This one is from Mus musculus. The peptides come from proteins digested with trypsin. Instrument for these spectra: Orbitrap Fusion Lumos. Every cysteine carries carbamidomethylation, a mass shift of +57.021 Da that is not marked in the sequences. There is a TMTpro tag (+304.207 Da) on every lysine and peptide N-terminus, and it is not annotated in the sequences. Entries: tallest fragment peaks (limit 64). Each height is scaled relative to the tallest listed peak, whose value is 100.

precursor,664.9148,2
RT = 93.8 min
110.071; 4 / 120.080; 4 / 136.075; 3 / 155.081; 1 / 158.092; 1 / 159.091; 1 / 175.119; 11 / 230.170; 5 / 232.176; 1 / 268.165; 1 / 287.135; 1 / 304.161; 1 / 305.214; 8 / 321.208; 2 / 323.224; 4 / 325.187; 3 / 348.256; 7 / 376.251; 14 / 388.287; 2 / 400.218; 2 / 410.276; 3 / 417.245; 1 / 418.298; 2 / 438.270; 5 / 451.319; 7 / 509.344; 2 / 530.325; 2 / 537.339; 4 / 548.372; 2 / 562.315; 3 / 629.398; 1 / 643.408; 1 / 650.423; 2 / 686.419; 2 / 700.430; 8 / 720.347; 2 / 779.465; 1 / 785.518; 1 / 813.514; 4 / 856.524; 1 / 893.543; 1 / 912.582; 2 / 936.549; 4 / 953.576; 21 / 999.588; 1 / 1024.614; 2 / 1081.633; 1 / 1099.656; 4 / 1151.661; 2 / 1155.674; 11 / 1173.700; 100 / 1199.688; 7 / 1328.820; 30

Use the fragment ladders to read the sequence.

The precursor ion (m/z 664.9148, charge 2+) has a neutral mass of 1327.815 Da.

y ladder from the C-terminus, baseline water + proton = 19.018:
y1 175.119: +156.101 = R
y2 304.161: +129.042 = E
y3 417.245: +113.084 = L/I
y5 629.398: +212.153 = a gap consistent with L/I + V
y6 686.419: +57.021 = G
y8 856.524: +170.105 = a gap consistent with A + V, or G + L/I
y9 953.576: +97.052 = P
From: last y ion; to: whole peptide (MH+); difference: 375.25 = A with the terminal +304.21

b ions read from the N-terminal end; the starting point is a proton (1.007):
b1 376.251: +375.244 = A with the terminal +304.21
b3 530.325: +154.074 = a gap consistent with G + P
b4 643.408: +113.083 = L/I
b5 700.430: +57.022 = G
b6 813.514: +113.084 = L/I
b7 912.582: +99.068 = V
Difference between MH+ less water and the last b ion: 398.23 = an unresolved gap

The complement of y 856.524 lies 57.02 from b 530.325: G

The match is the peptide APGLGLVLER. Its calculated mass is 1327.815 Da. The steps do not tell L from I, so the letters chosen there are not shown by the ladders.

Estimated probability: 0.99
Peak identities: 158.092 is y1-NH3 | 175.119 is y1 | 268.165 is int(PGL) | 287.135 is y2-NH3 | 304.161 is y2 | 305.214 is tag ion | 325.187 is int(PGLG) | 348.256 is a1 | 376.251 is b1 | 400.218 is y3-NH3 | 417.245 is y3 | 438.270 is int(PGLGL) | 530.325 is b3 | 537.339 is int(PGLGLV) | 629.398 is y5 | 643.408 is b4 | 686.419 is y6 | 700.430 is b5 | 785.518 is a6 | 813.514 is b6 | 856.524 is y8 | 912.582 is b7 | 936.549 is y9-NH3 | 953.576 is y9 | 1328.820 is precursor